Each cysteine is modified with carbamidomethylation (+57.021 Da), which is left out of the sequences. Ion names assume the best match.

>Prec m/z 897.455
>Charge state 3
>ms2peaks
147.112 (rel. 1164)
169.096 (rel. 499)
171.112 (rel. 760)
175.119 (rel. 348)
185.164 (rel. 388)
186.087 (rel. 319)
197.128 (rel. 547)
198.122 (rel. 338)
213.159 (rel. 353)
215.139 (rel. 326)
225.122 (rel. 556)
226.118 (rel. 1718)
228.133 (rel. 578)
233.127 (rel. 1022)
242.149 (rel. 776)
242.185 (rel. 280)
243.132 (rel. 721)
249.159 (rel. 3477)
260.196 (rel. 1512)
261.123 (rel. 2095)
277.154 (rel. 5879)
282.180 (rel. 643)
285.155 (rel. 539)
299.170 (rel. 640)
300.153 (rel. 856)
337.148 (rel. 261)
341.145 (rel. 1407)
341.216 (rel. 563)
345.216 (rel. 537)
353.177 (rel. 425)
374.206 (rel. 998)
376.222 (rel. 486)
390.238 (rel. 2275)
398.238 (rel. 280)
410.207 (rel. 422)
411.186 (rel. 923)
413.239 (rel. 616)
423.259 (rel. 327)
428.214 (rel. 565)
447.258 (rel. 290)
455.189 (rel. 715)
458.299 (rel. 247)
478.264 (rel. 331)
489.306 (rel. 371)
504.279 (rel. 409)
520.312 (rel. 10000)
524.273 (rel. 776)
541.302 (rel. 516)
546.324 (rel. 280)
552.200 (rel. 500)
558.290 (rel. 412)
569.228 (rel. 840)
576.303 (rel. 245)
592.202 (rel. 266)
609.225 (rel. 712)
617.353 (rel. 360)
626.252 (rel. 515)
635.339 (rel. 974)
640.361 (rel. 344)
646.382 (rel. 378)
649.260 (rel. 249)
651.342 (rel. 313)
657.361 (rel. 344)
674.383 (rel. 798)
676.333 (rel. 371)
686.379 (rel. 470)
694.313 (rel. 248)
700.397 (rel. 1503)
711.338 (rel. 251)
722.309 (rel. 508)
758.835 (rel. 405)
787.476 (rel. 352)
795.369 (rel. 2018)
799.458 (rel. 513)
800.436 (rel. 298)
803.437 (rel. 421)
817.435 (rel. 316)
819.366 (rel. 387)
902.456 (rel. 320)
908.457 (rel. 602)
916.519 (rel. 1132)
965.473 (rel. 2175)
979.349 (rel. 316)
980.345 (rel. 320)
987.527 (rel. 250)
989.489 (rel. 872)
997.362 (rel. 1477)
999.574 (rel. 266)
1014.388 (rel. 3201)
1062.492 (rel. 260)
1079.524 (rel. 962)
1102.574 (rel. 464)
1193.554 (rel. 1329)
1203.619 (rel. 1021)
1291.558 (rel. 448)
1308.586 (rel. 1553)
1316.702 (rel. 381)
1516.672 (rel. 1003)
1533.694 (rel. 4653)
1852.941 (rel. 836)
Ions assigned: 147.112 is y1+, 260.196 is y2+, 423.259 is y3+, 520.312 is y4+, 635.339 is y5+, 795.369 is y6+, 908.457 is y7+, 965.473 is y8+, 1079.524 is y9+, 1193.554 is y10+, 1308.586 is y11+, 1533.694 is y13+, 277.154 is b2+, 390.238 is b3+, 489.306 is b4+, 674.383 is b6+, 787.476 is b7+, 916.519 is b8+, 242.185 is y2-H2O+, 1062.492 is y9-NH3+, 1291.558 is y11-NH3+, 1516.672 is y13-NH3+, 758.835 is y13-NH3++, 657.361 is b6-NH3+, 249.159 is a2+, 171.112 is internal GL, 185.164 is internal IV-CO, 186.087 is internal QG, 198.122 is internal QP-CO, 213.159 is internal IV, 215.139 is internal LE-CO, 225.122 is internal LE-H2O, 226.118 is internal QP, 228.133 is internal VQ, 233.127 is internal PY-CO, 242.149 is internal LQ, 243.132 is internal LE, 261.123 is internal PY, 285.155 is internal VQG, 299.170 is internal QGL, 300.153 is internal GLE, 341.145 is internal PQD, 341.216 is internal IVQ, 374.206 is internal PYI, 376.222 is internal YIV, 398.238 is internal IVQG, 413.239 is internal GLEL, 428.214 is internal QGLE, 455.189 is internal PQDN, 504.279 is internal YIVQ, 569.228 is internal PQDNN, 626.252 is internal PQDNNG
Proposed peptides: {"IYIVQGLELQPQDNNGLCDPYIK": "very strong, 99%"}
Mods: only the fixed ones
Formula: C120H188N30O38S
Intensity explained: 71%
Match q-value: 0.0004

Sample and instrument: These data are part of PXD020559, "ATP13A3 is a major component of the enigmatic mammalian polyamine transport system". Species of origin: Cricetulus griseus. The sample: strain: CHO cells; material: cells; extract: membrane fraction. Proteins were digested with trypsin. Acquired on Q Exactive HF. The software merged each recognised isotope cluster into one peak at charge 1.